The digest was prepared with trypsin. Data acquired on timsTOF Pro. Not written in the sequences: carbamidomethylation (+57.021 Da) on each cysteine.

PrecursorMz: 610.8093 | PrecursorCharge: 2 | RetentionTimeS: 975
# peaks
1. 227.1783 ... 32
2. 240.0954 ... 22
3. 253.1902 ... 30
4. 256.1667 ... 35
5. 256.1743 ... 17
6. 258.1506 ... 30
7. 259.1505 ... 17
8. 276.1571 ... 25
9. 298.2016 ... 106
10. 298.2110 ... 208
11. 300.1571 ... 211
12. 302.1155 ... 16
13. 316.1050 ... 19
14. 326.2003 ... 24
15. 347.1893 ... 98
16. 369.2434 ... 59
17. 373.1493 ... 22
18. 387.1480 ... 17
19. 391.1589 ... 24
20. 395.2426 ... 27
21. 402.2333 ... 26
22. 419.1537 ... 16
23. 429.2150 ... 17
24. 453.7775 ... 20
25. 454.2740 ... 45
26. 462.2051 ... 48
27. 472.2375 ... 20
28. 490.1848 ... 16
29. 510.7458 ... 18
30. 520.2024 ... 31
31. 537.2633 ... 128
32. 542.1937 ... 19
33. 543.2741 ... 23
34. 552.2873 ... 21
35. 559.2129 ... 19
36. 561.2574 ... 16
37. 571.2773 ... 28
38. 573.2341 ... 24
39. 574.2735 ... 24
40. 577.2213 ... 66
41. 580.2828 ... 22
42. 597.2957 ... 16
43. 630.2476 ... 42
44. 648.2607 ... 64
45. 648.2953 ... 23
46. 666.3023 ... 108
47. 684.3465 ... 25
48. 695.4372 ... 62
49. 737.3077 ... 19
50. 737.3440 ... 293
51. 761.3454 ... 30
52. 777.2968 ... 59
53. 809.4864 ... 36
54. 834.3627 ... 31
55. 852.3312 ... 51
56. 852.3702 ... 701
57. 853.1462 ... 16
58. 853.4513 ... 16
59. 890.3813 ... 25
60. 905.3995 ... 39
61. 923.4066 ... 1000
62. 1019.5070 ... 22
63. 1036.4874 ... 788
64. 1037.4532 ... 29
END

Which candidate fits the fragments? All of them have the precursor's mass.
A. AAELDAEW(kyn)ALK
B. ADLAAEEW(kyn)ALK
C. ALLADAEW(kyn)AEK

Final answer: C, ALLADAEW(kyn)AEK. b and y ions matched to peaks: 2 for A, 3 for B and 12 for C.

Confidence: strong, 90%
Fragment annotation: 276.1571 = y2+, 298.2110 = b3+, 347.1893 = y3+, 369.2434 = b4+, 373.1493 = int AEW(kyn)-H2O, 387.1480 = int ADAE, 391.1589 = int AEW(kyn), 462.2051 = y8++, 520.2024 = int EW(kyn)AE, 537.2633 = y4+, 648.2953 = y5-H2O+, 666.3023 = y5+, 684.3465 = b7+, 737.3440 = y6+, 834.3627 = y7-H2O+, 852.3702 = y7+, 905.3995 = y8-H2O+, 923.4066 = y8+, 1036.4874 = y9+